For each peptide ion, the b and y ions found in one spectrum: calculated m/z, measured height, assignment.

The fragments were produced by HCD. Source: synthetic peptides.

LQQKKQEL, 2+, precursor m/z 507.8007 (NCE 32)
[132.102] 78 [y1] / [242.150] 59 [b2] / [261.145] 24 [y2] / [377.732] 15 [b6++]
[389.203] 26 [y3] / [442.253] 80 [b7++] / [451.259] 100 [y7++] / [498.303] 96 [b4]
[754.457] 59 [b6] / [883.500] 20 [b7] / [901.510] 13 [y7]

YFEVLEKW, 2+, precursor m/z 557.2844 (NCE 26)
[205.097] 57 [y1] / [311.139] 44 [b2] / [333.192] 18 [y2] / [440.182] 26 [b3]
[462.235] 13 [y3] / [475.753] 3 [y7++] / [575.319] 30 [y4] / [652.334] 8 [b5]
[674.387] 30 [y5] / [781.377] 7 [b6] / [803.430] 100 [y6] / [950.498] 21 [y7]

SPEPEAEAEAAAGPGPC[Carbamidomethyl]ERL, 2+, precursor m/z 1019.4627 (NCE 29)
[185.092] 25 [b2] / [288.203] 8 [y2] / [314.135] 36 [b3] / [540.230] 12 [b5]
[611.267] 11 [b6] / [674.329] 15 [y5] / [731.350] 6 [y6] / [740.310] 14 [b7]
[811.347] 11 [b8] / [828.403] 50 [y7] / [862.899] 55 [y17++] / [885.425] 100 [y8]
[940.389] 10 [b9] / [956.462] 63 [y9] / [1027.499] 53 [y10] / [1082.464] 6 [b11]
[1098.536] 58 [y11] / [1153.501] 9 [b12] / [1210.522] 7 [b13] / [1227.579] 49 [y12]
[1298.616] 67 [y13] / [1427.658] 36 [y14] / [1498.695] 35 [y15] / [1627.738] 9 [y16]
[1724.791] 37 [y17]